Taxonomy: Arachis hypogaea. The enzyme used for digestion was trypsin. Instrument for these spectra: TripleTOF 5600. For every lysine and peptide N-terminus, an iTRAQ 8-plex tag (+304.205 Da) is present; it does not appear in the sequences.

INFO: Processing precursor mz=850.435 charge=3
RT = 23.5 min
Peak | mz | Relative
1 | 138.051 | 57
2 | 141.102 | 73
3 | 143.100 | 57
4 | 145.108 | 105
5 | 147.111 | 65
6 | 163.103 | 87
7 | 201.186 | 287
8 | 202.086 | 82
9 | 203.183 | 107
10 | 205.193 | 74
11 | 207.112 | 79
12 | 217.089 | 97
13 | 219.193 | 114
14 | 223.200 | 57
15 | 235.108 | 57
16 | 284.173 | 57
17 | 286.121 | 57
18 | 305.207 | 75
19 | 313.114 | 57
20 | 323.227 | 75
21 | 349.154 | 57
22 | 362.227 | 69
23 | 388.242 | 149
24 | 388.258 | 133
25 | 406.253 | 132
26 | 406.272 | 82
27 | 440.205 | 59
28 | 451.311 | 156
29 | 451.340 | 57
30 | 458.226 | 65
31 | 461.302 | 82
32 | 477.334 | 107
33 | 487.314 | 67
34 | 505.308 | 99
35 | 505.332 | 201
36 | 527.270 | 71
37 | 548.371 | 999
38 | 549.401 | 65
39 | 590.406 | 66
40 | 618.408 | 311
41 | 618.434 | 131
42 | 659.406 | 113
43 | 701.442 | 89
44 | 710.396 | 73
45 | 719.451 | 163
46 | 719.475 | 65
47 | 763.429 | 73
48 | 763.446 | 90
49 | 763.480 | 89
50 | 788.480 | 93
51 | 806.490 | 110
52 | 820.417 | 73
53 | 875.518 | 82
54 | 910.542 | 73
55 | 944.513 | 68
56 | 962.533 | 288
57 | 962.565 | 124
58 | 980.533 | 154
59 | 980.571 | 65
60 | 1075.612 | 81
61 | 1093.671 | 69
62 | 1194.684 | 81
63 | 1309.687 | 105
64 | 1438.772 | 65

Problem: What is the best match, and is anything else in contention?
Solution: TVLTSSSLTDENSFSQPK
Probability: 99%

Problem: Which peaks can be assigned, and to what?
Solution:
451.311 → y1+
548.371 → y2+
763.446 → y4+
910.542 → y5+
406.253 → b1+
505.332 → b2+
618.408 → b3+
719.451 → b4+
806.490 → b5+
980.571 → b7+
1194.684 → b9+
1438.772 → b11+
659.406 → y3-NH3+
980.533 → y6-NH3+
820.417 → y12-NH3++
487.314 → b2-H2O+
701.442 → b4-H2O+
788.480 → b5-H2O+
875.518 → b6-H2O+
962.533 → b7-H2O+
1075.612 → b8-H2O+
477.334 → a2+
207.112 → int SF-CO
235.108 → int SF

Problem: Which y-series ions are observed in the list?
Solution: y1, y2, y4 and y5.

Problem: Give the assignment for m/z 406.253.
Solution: That's b1+ at m/z 406.253, in other words the first residue (T), charge 1+.

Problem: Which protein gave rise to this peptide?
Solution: non-reducing end alpha-L-arabinofuranosidase (Ahy_A06g028806, A0A445CRN7), residues 606 to 623 (other genes whose proteins hold it: 1).

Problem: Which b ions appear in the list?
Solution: b1, b2, b3, b4, b5, b7, b9 and b11.